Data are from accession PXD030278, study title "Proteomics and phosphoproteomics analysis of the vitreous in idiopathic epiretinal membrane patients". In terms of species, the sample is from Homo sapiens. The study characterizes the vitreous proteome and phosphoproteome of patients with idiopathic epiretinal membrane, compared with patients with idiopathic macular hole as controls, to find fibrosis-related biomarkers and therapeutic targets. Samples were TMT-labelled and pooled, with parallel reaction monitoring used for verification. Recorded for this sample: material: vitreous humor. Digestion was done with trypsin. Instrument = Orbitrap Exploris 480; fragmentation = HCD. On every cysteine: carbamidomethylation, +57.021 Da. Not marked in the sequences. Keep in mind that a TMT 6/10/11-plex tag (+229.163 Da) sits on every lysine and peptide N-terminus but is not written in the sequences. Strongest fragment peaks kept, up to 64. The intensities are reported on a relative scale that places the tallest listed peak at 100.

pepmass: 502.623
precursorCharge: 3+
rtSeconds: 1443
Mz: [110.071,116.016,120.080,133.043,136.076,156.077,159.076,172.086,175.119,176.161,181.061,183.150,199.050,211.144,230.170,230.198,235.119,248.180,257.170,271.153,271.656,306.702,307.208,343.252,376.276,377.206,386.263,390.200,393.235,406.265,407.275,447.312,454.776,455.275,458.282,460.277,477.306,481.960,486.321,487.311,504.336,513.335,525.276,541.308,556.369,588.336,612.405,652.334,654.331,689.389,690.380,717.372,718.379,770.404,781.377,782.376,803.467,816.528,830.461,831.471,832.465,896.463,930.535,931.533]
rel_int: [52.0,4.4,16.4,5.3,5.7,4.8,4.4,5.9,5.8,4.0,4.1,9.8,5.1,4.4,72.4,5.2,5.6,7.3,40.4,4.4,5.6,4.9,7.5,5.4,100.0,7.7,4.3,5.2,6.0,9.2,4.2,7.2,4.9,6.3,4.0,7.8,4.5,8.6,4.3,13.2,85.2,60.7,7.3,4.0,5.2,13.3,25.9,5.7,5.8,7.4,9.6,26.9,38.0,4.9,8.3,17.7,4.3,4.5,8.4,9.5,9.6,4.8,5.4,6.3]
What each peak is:
110.07 imm H
120.08 imm F
230.17 whole tag
257.17 y2 2+
306.70 y3 2+
376.28 y1
377.21 b1
460.28 b2-CH4SO
513.34 y2
588.34 b3-CH4SO
612.41 y3
652.33 b3
781.38 b4
830.46 b5-CH4SO
Top hit: M[+15.9949]FQEIVHK [99%]
Modified residues: oxidation on M1; Calculated mass: 1504.8478 Da; Taxon: Homo sapiens